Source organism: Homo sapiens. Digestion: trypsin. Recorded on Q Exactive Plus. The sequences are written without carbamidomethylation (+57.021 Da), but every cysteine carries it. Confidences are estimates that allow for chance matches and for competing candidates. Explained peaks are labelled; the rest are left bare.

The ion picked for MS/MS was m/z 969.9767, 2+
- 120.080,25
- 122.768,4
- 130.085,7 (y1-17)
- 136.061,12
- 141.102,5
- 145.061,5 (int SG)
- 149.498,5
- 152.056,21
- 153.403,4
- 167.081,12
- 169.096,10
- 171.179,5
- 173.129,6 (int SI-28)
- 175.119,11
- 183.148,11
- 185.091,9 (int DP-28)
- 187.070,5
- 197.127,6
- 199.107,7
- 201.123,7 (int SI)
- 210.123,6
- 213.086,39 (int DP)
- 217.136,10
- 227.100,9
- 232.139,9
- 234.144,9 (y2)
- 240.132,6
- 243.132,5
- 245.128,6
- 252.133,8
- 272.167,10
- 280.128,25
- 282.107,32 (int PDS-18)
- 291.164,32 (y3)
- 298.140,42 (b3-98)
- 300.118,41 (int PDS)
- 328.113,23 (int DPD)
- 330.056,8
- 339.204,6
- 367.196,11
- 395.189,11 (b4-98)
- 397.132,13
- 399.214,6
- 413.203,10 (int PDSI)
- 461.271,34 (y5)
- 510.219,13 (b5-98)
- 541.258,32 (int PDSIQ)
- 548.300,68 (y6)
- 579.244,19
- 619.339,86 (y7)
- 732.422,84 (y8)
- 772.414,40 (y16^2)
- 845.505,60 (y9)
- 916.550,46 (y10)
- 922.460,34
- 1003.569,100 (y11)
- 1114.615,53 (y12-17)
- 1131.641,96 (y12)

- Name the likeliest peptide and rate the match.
  1. S[+79.9663]IDPDSIQSALLASGLGSK (0.95)

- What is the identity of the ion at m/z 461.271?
  The peak at m/z 461.271 is assigned to y5, which represents the last 5 residues (GLGSK), charge 1+.

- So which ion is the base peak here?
  Peak at m/z 1003.569, assigned y11: the last 11 residues (SALLASGLGSK), charge 1+.

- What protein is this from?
  Protein strawberry notch homolog 1 (SBNO1, A3KN83), residues 794 to 812.